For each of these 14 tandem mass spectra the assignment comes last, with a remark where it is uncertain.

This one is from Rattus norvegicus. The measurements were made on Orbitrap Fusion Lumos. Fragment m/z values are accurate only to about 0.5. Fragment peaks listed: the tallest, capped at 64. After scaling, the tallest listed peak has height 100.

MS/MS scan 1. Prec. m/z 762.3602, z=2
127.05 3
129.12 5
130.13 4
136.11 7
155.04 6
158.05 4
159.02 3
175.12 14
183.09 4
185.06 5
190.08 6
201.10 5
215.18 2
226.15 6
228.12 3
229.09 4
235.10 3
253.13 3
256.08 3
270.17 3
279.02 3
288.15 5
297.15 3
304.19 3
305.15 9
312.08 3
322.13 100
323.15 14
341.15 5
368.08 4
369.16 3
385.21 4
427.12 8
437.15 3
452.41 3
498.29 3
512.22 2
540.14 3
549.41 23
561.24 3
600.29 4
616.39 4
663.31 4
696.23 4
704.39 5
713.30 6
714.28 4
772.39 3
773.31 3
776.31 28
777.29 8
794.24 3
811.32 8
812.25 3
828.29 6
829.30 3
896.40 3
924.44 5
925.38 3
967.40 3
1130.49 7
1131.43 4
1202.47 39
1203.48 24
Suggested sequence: [Ammonia-loss]-QAEDIRDIYDFR (confident)
Peaks accounted for: 322.13 [y2], 1202.47 [b10], 1203.48 [b10 isotope], 549.41 [y8++], 175.12 [y1], 305.15 [y2-NH3], 811.32 [b7], 427.12 [b4], 136.11 [Y immonium], 155.04 [a2], 713.30 [y5], 828.29 [y6], 924.44 [b8], 600.29 [y4], 183.09 [b2], 158.05 [y1-NH3], 540.14 [b5], 967.40 [y7-NH3], 812.25 [b7 isotope], 925.38 [b8 isotope], 829.30 [y6 isotope], 896.40 [a8], 312.08 [b3], 304.19 [y2-H2O], 437.15 [y3], 794.24 [b7-NH3], 512.22 [a5]

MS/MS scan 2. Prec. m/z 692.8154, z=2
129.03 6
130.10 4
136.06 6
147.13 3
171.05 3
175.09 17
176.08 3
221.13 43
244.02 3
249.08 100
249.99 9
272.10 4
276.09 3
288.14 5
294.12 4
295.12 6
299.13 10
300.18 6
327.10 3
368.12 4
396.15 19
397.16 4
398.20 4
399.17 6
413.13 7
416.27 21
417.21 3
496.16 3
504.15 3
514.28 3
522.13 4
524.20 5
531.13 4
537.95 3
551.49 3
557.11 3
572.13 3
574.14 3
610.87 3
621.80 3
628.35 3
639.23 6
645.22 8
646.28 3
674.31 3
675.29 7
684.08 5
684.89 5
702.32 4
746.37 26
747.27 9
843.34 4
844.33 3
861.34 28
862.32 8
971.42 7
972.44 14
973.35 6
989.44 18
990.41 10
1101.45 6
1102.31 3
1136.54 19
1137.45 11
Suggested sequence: [Ammonia-loss]-QHFQDTNDQLR (confident)
Peaks accounted for: 249.08 [b2], 221.13 [a2], 861.34 [y7], 746.37 [y6], 416.27 [y3], 1136.54 [y9], 396.15 [b3], 989.44 [y8], 175.09 [y1], 972.44 [y8-NH3], 1137.45 [y9 isotope], 990.41 [y8 isotope], 747.27 [y6 isotope], 862.32 [y7 isotope], 645.22 [y5], 971.42 [y8-H2O], 399.17 [y3-NH3], 973.35 [y8-NH3 isotope], 639.23 [b5], 524.20 [b4], 288.14 [y2], 531.13 [y4], 398.20 [y3-H2O], 843.34 [y7-H2O], 397.16 [b3 isotope], 368.12 [a3], 496.16 [a4], 417.21 [y3 isotope], 646.28 [y5 isotope], 514.28 [y4-NH3]

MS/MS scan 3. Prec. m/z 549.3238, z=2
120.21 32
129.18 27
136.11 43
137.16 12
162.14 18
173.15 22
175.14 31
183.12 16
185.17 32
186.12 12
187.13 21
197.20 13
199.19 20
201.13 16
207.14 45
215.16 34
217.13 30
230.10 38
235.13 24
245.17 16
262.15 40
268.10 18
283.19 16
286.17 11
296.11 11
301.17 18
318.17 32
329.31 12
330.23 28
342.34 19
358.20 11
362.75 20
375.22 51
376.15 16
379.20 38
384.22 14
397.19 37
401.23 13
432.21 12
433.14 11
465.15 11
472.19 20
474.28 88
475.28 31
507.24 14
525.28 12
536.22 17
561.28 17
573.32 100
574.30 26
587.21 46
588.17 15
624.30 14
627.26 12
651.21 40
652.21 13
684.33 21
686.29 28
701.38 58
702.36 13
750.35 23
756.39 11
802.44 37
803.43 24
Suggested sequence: [Ammonia-loss]-QAITQVVISR (confident)
Peaks accounted for: 573.32 [y5], 474.28 [y4], 701.38 [y6], 375.22 [y3], 262.15 [y2], 379.20 [b4-H2O], 397.19 [b4], 802.44 [y7], 475.28 [y4 isotope], 175.14 [y1], 574.30 [y5 isotope], 803.43 [y7 isotope], 268.10 [a3], 376.15 [y3 isotope], 183.12 [b2], 624.30 [b6], 507.24 [b5-H2O], 702.36 [y6 isotope], 525.28 [b5], 296.11 [b3], 358.20 [y3-NH3]

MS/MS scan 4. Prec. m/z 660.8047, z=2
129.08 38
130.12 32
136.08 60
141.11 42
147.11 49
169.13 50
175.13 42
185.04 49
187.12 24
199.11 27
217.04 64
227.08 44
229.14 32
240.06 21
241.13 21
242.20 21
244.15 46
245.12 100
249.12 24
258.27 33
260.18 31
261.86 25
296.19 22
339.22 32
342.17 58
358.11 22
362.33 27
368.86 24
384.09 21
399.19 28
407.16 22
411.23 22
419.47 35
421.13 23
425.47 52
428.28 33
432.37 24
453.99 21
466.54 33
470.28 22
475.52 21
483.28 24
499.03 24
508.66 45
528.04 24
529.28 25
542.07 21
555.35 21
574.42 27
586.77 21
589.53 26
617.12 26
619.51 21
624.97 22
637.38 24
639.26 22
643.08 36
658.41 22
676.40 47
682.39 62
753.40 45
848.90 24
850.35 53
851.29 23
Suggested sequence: [Ammonia-loss]-QDDEPASSTFIK (confident)
Peaks accounted for: 682.39 [y6], 342.17 [b3], 850.35 [y8], 147.11 [y1], 753.40 [y7], 227.08 [b2], 129.08 [y1-H2O], 260.18 [y2], 199.11 [a2], 851.29 [y8 isotope], 407.16 [y3], 639.26 [b6], 242.20 [y2-H2O]

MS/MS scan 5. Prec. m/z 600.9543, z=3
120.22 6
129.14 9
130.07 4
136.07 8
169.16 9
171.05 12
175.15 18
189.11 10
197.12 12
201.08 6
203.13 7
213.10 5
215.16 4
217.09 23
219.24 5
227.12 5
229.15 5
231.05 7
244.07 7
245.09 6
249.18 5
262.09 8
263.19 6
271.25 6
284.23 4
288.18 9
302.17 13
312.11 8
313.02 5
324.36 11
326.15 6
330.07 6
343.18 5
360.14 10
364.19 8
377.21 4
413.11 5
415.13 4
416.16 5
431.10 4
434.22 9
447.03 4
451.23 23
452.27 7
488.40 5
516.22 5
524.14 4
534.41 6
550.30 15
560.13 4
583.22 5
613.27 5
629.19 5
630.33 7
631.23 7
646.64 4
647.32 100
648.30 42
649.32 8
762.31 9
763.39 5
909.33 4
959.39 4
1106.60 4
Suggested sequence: TDLTEAFNM[Oxidation]DPVYLR (confident)
Peaks accounted for: 647.32 [y5], 648.30 [y5 isotope], 217.09 [b2], 451.23 [y3], 175.15 [y1], 550.30 [y4], 302.17 [a3], 324.36 [y5++], 189.11 [a2], 762.31 [y6], 434.22 [y3-NH3], 288.18 [y2], 136.07 [Y immonium], 312.11 [b3-H2O], 452.27 [y3 isotope], 630.33 [y5-NH3], 330.07 [b3], 763.39 [y6 isotope], 613.27 [b6-H2O], 431.10 [b4], 560.13 [b5], 909.33 [y7]

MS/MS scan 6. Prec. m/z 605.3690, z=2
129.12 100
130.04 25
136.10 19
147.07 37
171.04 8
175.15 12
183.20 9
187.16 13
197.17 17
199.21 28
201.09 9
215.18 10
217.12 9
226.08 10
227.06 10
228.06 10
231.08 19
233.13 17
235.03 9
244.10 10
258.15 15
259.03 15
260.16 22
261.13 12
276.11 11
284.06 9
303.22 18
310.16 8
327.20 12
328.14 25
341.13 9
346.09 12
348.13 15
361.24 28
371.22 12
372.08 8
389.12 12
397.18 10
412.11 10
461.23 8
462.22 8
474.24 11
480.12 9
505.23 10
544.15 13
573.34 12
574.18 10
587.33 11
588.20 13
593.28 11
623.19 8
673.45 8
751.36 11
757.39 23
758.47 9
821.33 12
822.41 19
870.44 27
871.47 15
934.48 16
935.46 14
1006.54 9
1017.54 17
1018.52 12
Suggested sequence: KFLSM[Oxidation]LLTLK (confident)
Peaks accounted for: 129.12 [y1-H2O], 147.07 [y1], 361.24 [y3 or a3], 260.16 [y2], 934.48 [y8], 259.03 [b2-NH3], 258.15 [b2-H2O], 371.22 [b3-H2O], 389.12 [b3], 821.33 [y7], 276.11 [b2], 474.24 [y4], 587.33 [y5], 623.19 [b5]

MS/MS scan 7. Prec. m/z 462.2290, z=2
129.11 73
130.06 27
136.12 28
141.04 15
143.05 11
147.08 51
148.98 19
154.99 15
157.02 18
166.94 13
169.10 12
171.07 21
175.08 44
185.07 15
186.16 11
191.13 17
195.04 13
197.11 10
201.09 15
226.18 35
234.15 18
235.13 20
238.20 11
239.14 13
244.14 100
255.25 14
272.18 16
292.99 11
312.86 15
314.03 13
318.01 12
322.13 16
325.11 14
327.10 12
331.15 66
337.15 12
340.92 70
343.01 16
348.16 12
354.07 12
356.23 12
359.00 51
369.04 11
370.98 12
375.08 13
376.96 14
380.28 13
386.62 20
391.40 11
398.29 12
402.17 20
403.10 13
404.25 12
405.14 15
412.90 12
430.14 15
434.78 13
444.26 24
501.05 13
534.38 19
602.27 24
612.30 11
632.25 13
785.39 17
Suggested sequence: SSM[Oxidation]SIAPSK (confident)
Peaks accounted for: 129.11 [y1-H2O], 331.15 [y3], 147.08 [y1 or a2], 175.08 [b2], 602.27 [y6], 402.17 [y4], 234.15 [y2], 157.02 [b2-H2O], 322.13 [b3]

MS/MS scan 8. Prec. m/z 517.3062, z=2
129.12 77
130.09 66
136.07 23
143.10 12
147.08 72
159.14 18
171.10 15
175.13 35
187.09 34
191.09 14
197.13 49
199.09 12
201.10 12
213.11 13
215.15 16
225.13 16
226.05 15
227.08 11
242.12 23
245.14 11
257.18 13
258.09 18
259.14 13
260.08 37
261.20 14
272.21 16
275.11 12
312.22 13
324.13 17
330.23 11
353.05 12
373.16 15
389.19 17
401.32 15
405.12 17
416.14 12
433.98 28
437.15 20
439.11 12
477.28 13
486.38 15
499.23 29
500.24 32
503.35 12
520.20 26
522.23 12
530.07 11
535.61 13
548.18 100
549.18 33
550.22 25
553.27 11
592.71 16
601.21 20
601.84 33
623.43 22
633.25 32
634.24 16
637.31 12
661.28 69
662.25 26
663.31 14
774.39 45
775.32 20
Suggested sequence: KEM[Oxidation]LKQLK (likely)
Peaks accounted for: 129.12 [y1-H2O], 147.08 [y1], 774.39 [b6], 260.08 [y2], 500.24 [b4-H2O], 242.12 [y2-H2O], 775.32 [b6 isotope], 258.09 [b2], 405.12 [b3]

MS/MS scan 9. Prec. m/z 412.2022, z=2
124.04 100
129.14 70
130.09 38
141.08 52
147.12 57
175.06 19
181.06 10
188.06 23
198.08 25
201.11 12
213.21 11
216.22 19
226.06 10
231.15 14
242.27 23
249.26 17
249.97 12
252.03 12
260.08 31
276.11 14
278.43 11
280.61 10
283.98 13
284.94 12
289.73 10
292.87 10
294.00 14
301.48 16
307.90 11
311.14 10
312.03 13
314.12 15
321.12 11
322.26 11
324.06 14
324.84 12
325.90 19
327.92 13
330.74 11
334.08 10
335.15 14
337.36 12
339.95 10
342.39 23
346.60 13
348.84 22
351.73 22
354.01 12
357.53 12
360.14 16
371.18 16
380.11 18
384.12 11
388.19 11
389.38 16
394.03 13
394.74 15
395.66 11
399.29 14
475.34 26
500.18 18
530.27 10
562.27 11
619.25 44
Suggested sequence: GM[Oxidation]GSSQLK (confident)
Peaks accounted for: 129.14 [y1-H2O], 147.12 [y1], 619.25 [y6], 260.08 [y2], 475.34 [y4], 562.27 [y5], 388.19 [y3]

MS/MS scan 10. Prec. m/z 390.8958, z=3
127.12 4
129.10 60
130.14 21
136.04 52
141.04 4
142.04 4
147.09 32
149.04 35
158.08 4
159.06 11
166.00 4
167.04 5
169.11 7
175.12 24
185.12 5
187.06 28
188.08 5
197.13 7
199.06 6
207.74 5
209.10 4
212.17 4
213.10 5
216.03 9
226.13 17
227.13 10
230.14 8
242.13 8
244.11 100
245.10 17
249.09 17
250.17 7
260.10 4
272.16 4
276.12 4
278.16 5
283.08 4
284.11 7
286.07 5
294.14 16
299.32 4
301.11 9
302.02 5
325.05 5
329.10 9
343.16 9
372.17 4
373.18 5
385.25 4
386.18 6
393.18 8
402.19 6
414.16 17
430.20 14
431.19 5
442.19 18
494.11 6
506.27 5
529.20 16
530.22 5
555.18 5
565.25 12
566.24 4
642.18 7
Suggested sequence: QDEGVLK[Acetyl]VIK (probable)
Peaks accounted for: 244.11 [b2], 129.10 [y1-H2O], 147.09 [y1], 187.06 [b3++], 226.13 [b2-H2O], 529.20 [b5], 430.20 [b4], 216.03 [a2], 530.22 [b5 isotope], 373.18 [b3], 431.19 [b4 isotope], 260.10 [y2]

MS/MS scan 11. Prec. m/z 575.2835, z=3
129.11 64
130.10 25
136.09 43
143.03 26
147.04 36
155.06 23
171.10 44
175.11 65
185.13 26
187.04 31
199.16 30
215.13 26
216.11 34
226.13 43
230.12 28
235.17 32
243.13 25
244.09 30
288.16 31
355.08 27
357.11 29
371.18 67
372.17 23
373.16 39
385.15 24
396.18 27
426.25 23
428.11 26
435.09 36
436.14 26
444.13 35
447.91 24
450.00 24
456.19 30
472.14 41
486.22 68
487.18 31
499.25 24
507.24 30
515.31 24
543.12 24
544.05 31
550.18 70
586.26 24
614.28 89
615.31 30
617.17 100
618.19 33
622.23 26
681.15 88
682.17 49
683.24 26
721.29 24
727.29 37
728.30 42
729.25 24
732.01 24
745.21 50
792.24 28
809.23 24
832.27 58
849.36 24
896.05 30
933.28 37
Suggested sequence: DKEVAALTSQMDM[Oxidation]LR (confident)
Peaks accounted for: 614.28 [b6], 681.15 [y5], 550.18 [y4], 175.11 [y1], 682.17 [y5 isotope], 472.14 [b4], 373.16 [b3], 727.29 [b7], 435.09 [y3], 216.11 [a2], 288.16 [y2], 187.04 [b3++], 244.09 [b2], 615.31 [b6 isotope], 792.24 [y6-NH3], 355.08 [b3-H2O or b7-H2O++], 543.12 [b5], 732.01 [y13-H2O++], 586.26 [a6], 809.23 [y6], 499.25 [y8++]

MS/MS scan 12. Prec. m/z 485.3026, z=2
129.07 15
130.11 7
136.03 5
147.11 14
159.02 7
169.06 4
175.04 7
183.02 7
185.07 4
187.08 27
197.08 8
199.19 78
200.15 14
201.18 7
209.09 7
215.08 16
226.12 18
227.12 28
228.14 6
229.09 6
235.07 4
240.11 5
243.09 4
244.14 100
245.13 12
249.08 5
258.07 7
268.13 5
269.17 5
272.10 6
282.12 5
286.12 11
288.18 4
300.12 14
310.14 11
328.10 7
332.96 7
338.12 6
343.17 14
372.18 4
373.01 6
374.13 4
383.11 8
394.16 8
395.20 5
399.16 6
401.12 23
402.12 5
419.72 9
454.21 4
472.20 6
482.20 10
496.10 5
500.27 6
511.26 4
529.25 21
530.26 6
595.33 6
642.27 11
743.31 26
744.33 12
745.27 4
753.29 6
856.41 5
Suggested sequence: LITLK[Acetyl]DPK (confident)
Peaks accounted for: 244.14 [y2], 199.19 [a2], 227.12 [b2], 743.31 [y6], 529.25 [y4], 226.12 [y2-H2O], 129.07 [y1-H2O], 147.11 [y1], 300.12 [a3], 744.33 [y6 isotope], 642.27 [y5], 310.14 [b3-H2O], 419.72 [y7-H2O++], 209.09 [b2-H2O], 328.10 [b3], 530.26 [y4 isotope], 856.41 [y7], 511.26 [y4-H2O], 372.18 [y6++]

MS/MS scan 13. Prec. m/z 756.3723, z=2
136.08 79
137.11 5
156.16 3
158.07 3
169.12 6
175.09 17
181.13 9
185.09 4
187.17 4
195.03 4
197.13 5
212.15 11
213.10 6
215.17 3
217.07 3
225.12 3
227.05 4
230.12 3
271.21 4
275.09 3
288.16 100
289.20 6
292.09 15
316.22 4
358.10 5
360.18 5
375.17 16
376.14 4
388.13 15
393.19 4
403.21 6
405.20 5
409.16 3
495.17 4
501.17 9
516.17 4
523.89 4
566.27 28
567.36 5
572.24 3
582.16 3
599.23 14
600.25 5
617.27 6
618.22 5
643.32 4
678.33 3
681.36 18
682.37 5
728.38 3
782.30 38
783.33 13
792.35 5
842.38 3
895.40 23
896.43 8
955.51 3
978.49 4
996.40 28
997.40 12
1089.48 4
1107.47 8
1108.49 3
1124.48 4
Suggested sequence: [Ammonia-loss]-QLYQTLTDYDIR (confident)
Peaks accounted for: 288.16 [y2], 136.08 [Y immonium], 782.30 [y6], 996.40 [y8], 566.27 [y4], 895.40 [y7], 681.36 [y5], 175.09 [y1], 388.13 [b3], 599.23 [b5-H2O], 783.33 [y6 isotope], 997.40 [y8 isotope], 1107.47 [y9-NH3], 896.43 [y7 isotope], 403.21 [y3], 617.27 [b5], 567.36 [y4 isotope], 682.37 [y5 isotope], 360.18 [a3], 197.13 [a2], 978.49 [y8-H2O], 271.21 [y2-NH3], 516.17 [b4], 1124.48 [y9], 158.07 [y1-NH3], 225.12 [b2], 1108.49 [y9-NH3 isotope]

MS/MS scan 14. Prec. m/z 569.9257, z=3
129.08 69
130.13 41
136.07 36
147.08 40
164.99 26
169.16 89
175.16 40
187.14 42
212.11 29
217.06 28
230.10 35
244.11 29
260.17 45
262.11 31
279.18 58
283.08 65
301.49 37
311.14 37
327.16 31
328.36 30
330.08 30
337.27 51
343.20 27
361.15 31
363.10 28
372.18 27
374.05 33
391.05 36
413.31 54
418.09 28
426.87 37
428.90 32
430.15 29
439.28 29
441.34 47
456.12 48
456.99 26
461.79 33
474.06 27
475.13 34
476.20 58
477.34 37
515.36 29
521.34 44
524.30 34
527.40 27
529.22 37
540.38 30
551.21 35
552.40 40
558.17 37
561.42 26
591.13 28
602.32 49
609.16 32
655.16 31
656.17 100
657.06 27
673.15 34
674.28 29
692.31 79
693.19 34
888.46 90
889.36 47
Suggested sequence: QDM[Oxidation]PNAM[Oxidation]PVSELTDK (confident)
Peaks accounted for: 888.46 [y8], 692.31 [y6], 129.08 [y1-H2O], 476.20 [y4], 889.36 [y8 isotope], 147.08 [y1], 552.40 [b10++], 391.05 [b3], 693.19 [y6 isotope], 673.15 [b6 or b12++], 262.11 [y2], 244.11 [b2], 363.10 [y3 or a3]